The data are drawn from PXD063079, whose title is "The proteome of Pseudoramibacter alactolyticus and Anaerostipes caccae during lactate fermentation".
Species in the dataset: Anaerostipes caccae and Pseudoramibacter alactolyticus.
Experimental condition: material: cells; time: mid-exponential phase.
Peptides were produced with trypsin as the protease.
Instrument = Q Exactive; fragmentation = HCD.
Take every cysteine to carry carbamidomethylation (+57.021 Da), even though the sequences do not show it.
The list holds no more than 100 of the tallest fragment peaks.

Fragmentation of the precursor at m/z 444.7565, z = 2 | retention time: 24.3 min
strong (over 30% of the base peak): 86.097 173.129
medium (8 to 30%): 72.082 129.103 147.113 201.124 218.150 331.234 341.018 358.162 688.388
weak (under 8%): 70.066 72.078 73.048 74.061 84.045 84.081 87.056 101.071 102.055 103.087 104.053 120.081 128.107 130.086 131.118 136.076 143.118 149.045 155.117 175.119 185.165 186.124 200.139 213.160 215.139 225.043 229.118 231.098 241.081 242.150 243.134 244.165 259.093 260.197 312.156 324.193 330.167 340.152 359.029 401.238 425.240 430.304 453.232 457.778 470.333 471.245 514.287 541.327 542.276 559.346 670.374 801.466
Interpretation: SLEEVLAK
Chance of being right: 99%
Mods: none; Calculated monoisotopic mass: 887.4964 Da; Intensity explained: 82%; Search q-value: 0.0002; Protein: DNA-directed RNA polymerase subunit alpha (rpoA, B0MGW4); Position in protein: 298-305; Species: Anaerostipes caccae; Observed mass: 887.498 Da
Matched peaks:
* 72.082 = imm(V)
* 84.045 = imm(E-H2O)
* 84.081 = imm(K-NH3)
* 86.097 = imm(L/I)
* 102.055 = imm(E)
* 129.103 = y1-H2O
* 130.086 = y1-NH3
* 147.113 = y1
* 173.129 = a2
* 185.165 = int. VL-CO
* 200.139 = y2-H2O
* 201.124 = b2
* 213.160 = int. VL
* 215.139 = int. LE-CO
* 218.150 = y2
* 229.118 = int. EV
* 231.098 = int. EE-CO
* 241.081 = int. EE-H2O
* 243.134 = int. LE
* 259.093 = int. EE
* 312.156 = b3-H2O
* 330.167 = b3
* 331.234 = y3
* 340.152 = int. EEV-H2O
* 358.162 = int. EEV
* 401.238 = y7^2+
* 430.304 = y4
* 471.245 = int. LEEV
* 559.346 = y5
* 670.374 = y6-H2O
* 688.388 = y6
* 801.466 = y7